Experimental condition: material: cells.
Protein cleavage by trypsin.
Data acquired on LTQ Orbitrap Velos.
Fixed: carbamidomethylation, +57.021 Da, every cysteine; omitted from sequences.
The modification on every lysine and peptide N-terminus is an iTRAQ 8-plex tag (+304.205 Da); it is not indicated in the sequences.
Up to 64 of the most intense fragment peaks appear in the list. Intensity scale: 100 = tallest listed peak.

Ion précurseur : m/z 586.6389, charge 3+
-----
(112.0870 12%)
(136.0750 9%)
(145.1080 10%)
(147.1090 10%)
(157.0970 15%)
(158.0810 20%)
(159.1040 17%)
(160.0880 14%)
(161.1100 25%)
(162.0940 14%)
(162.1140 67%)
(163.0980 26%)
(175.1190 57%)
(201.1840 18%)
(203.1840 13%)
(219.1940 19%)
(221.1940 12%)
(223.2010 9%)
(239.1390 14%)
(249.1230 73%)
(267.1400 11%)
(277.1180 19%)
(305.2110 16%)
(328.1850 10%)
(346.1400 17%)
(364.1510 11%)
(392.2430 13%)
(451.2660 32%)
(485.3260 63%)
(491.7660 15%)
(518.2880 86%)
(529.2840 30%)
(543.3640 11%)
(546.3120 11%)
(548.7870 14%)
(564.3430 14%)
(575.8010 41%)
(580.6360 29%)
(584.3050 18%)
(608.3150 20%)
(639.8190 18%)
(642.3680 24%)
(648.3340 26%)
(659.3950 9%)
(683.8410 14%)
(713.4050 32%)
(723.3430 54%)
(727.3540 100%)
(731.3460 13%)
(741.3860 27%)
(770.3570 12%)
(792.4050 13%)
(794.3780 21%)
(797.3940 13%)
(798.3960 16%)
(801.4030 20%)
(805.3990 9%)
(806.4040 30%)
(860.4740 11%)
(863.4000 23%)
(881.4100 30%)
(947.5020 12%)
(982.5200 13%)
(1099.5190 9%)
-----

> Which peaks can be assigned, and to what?
175.1190 y1 +R; 546.3120 y4 +SQR; 659.3950 y5 +L; 518.2880 y9^2; 575.8010 y10^2 +D; 683.8410 y12^2 +TD; 392.2430 b1 +S; 608.3150 b3 +TD; 723.3430 b4 +D; 794.3780 b5 +A; 881.4100 b6 +S; 1099.5190 b8 +FA; 792.4050 b12^2; 529.2840 y4-NH3; 642.3680 y5-NH3; 713.4050 y6-NH3; 860.4740 y7-NH3; 947.5020 y8-NH3; 863.4000 b6-H2O; 580.6360 prec-H2O^3; 112.0870 imm R-NH3; 305.2110 whole tag

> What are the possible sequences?
STDDASFALSQRR (near certain, 99%)

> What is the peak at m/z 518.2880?
The peak at m/z 518.2880 belongs to y9^2, i.e. the last 9 residues (ASFALSQRR), charge 2+.